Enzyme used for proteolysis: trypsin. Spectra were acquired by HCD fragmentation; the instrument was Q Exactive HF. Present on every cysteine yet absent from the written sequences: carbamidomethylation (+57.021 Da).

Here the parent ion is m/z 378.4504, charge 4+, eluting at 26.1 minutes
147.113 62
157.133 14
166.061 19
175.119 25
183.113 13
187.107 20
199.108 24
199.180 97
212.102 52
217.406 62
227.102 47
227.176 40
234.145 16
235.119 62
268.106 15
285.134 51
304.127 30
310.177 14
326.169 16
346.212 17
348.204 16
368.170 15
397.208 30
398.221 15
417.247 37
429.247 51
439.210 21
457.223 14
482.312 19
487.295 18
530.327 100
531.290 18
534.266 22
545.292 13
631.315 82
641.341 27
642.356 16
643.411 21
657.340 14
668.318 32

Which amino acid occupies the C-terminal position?
K = lysine.

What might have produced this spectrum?
1. LFHTAPNVPHYSK: very strong

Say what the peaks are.
y1 (147.113), y3++ (199.108), y2 (234.145), y3 (397.208), b3 (398.221), y4 (534.266), y5 (631.315)